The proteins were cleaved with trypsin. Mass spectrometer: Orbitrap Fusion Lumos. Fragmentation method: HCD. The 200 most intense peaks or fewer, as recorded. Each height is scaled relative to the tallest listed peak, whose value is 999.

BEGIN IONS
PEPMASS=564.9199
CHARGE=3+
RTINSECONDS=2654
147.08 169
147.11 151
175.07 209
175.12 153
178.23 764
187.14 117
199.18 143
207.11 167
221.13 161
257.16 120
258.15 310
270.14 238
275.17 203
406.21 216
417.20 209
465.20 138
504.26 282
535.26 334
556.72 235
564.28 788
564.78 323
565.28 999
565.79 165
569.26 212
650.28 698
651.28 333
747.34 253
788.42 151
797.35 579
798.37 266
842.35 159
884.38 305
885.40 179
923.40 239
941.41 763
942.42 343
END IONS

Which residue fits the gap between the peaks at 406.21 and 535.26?
With a residue mass of 129.04, glutamate (E) matches the gap of 129.05.

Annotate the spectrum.
147.08 a2, 147.11 y1, 175.07 b2, 257.16 y2-H2O, 258.15 y2-NH3, 270.14 b3-H2O, 275.17 y2, 406.21 y3, 417.20 b4, 535.26 y4, 650.28 y5, 651.28 y5 isotope, 797.35 y6, 884.38 y7, 923.40 y8-H2O, 941.41 y8, 942.42 y8 isotope

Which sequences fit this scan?
#1 SSIESTFGSFDEMQK (confidence 99%)

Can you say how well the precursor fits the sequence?
Calc. m/z 564.9189, error +1.8 ppm.